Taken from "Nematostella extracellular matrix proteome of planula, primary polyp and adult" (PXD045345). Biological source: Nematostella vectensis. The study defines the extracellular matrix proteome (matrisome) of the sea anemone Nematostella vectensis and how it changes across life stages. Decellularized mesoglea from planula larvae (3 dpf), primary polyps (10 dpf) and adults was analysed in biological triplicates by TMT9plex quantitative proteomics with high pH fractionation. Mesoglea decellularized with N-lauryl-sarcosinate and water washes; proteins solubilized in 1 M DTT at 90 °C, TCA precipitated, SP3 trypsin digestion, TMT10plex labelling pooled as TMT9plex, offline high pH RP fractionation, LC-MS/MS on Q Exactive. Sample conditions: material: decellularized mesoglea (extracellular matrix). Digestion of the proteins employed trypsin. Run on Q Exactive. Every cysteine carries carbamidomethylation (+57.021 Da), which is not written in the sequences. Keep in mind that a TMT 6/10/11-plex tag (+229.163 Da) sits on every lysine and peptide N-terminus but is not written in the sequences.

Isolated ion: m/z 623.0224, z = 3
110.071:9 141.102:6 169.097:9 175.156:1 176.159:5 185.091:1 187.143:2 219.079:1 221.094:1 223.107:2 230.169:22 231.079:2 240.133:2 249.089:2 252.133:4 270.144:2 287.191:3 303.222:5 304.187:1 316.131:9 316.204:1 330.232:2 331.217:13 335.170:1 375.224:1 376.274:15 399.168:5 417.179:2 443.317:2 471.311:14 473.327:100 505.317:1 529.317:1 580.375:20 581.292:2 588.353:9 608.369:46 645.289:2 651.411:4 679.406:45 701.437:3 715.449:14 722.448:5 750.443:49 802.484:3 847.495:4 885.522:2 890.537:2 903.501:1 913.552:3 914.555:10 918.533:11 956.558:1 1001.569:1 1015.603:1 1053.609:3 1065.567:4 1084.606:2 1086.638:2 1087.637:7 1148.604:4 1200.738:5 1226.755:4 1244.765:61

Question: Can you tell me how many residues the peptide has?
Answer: It has 13 residues.

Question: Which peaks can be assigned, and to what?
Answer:
y1	376.274
y2	473.327
y3	588.353
y4	701.437
y5	802.484
b2	471.311
b3	608.369
b4	679.406
b5	750.443
b6	847.495
b7	918.533
b8	1065.567
y6-CH4SO	885.522
y7-CH4SO	956.558
y8-CH4SO	1053.609
b8-CH4SO	1001.569
b9-H2O	1148.604
a1	330.232
a2	443.317
a3	580.375
a4	651.411
a5	722.448
a7	890.537
internal-AP-CO	141.102
internal-AP	169.097
internal-AM(ox)	219.079
internal-M(ox)T-CO	221.094
internal-M(ox)T-H2O	231.079
internal-AAP	240.133
internal-M(ox)T	249.089
internal-PAM(ox)	316.131
internal-PAM(ox)T	417.179
internal-PAM(ox)TLD	645.289
imm H	110.071
tag ion	230.169

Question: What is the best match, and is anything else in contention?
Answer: QLHAAPAM(ox)TLDPK
Confidence: very high

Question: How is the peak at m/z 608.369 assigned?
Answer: The peak at m/z 608.369 comes from b3, that is, the first 3 residues (QLH), charge 1+.

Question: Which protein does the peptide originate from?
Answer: SCP domain-containing protein (NEMVEDRAFT_v1g97271, A7RXY0), residues 9 to 21.